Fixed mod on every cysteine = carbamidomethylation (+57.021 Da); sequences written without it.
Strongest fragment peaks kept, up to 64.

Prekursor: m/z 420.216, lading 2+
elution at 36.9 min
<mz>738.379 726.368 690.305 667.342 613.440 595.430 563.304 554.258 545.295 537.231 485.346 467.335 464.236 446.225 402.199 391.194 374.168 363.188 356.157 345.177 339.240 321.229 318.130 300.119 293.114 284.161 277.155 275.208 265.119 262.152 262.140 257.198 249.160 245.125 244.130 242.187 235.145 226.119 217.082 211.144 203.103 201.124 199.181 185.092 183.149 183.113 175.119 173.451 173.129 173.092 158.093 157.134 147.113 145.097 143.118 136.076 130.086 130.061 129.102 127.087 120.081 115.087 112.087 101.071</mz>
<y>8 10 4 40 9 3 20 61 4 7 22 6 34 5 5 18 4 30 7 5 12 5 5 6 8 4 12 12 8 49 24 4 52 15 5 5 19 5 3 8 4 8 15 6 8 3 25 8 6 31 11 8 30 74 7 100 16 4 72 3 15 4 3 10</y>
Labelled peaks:
y1+ +R	175.119
y2+ +S	262.152
y3+ +E	391.194
y4+ +Y	554.258
y5+ +I	667.342
y6+ +A	738.379
b2+ +TA	173.092
y1-NH3+	158.093
y2-NH3+	245.125
y3-NH3+	374.168
y4-NH3+	537.231
a2+	145.097
internal-ES	217.082
internal-YE-CO	265.119
internal-YE	293.114
imm(R-NH3)	112.087
imm(Y)	136.076
Peptide candidates:
1. TAIYESR (secure)
Mods: none
Calculated monoisotopic mass: 838.4185 Da
Explained intensity: 45%
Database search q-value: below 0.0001
Organism: Fusobacterium nucleatum
Precursor neutral mass: 838.417 Da
Order taken from the database: none
Further peaks fit a co-eluting peptide: IYVTTDK, 2+, precursor 420.23. Ions: y1+ 147.113, y2+ 262.140, b2+ 277.155, y3+ 363.188, y4+ 464.236, y5+ 563.304, y6+ 726.368

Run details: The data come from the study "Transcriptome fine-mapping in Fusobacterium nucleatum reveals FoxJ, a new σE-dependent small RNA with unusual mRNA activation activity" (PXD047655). Material from Fusobacterium nucleatum subsp. nucleatum ATCC 23726 was analysed. Recorded for this sample: strain: ATCC 23726; material: cells; genome: NZ_CP028109.1. Cleavage enzyme: trypsin. How were the spectra acquired? On Orbitrap Fusion, using HCD.